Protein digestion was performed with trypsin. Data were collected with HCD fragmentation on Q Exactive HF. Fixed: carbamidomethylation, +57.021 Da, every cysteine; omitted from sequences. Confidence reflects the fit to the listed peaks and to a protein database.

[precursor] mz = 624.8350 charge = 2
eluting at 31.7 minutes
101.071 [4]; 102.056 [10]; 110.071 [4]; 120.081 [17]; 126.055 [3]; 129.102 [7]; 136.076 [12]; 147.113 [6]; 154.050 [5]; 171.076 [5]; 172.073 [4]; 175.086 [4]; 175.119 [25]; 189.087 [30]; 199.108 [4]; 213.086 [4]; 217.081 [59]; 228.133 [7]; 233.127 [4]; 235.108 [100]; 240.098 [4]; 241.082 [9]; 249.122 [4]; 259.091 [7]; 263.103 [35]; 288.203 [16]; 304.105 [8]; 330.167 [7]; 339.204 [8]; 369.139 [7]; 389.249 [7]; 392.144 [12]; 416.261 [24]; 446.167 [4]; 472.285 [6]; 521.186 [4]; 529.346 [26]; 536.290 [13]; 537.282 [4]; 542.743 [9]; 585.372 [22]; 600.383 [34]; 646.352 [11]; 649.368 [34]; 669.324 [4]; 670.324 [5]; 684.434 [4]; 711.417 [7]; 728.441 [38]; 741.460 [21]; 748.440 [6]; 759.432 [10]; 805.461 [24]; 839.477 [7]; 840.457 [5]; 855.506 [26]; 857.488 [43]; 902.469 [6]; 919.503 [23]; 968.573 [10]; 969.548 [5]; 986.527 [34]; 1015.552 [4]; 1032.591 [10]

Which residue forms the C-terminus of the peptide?
Arginine (R)

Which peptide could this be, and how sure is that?
SELNGVIM(ox)TLR [0.99]

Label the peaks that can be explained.
* 175.119 = y1
* 288.203 = y2
* 389.249 = y3
* 536.290 = y4
* 649.368 = y5
* 748.440 = y6
* 805.461 = y7
* 919.503 = y8
* 1032.591 = y9
* 217.081 = b2
* 330.167 = b3
* 472.285 = y4-CH4SO
* 585.372 = y5-CH4SO
* 741.460 = y7-CH4SO
* 855.506 = y8-CH4SO
* 902.469 = y8-NH3
* 1015.552 = y9-NH3
* 189.087 = a2
* 102.056 = imm. E

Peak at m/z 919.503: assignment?
Ion: y8. m/z: 919.503. Corresponds to the last 8 residues (NGVIMTLR), charge 1+.

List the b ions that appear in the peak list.
b2 and b3.